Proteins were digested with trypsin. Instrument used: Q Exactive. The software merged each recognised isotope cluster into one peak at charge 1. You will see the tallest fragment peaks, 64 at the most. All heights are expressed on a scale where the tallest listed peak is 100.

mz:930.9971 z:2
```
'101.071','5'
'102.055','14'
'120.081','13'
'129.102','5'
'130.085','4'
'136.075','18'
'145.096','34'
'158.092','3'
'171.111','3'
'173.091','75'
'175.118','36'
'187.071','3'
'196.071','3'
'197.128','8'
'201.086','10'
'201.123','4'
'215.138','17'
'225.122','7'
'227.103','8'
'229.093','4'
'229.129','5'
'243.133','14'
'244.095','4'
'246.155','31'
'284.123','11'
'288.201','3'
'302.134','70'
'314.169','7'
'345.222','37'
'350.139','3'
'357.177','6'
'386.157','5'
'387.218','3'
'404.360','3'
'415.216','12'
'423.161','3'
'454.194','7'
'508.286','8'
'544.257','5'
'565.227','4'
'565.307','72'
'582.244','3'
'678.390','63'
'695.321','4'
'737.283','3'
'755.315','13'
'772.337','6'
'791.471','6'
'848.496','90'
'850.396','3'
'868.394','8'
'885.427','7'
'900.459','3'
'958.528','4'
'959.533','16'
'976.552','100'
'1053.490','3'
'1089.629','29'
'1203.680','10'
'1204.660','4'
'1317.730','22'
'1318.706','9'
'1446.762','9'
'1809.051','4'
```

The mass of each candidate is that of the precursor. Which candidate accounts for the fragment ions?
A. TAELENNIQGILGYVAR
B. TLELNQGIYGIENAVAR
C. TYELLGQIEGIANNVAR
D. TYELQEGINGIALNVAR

A fits best.

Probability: 0.99
Interpreted peaks:
| m/z | ion |
|---|---|
| 101.071 | Imm-Q |
| 102.055 | Imm-E |
| 136.075 | Imm-Y |
| 145.096 | a2 |
| 158.092 | y1-NH3 |
| 171.111 | internal GI |
| 173.091 | b2 |
| 175.118 | y1 |
| 201.086 | internal AE |
| 215.138 | internal EL-CO |
| 225.122 | internal EL-H2O |
| 229.093 | internal NN |
| 229.129 | y2-NH3 |
| 243.133 | internal EL |
| 246.155 | y2 |
| 284.123 | b3-H2O |
| 302.134 | b3 |
| 314.169 | internal AEL |
| 345.222 | y3 |
| 357.177 | internal LEN |
| 415.216 | b4 |
| 508.286 | y4 |
| 544.257 | b5 |
| 565.307 | y5 |
| 678.390 | y6 |
| 755.315 | b7-NH3 |
| 772.337 | b7 |
| 791.471 | y7 |
| 848.496 | y8 |
| 868.394 | b8-NH3 |
| 885.427 | b8 |
| 959.533 | y9-NH3 |
| 976.552 | y9 |
| 1053.490 | b10-NH3 |
| 1089.629 | y10 |
| 1203.680 | y11 |
| 1317.730 | y12 |
| 1446.762 | y13 |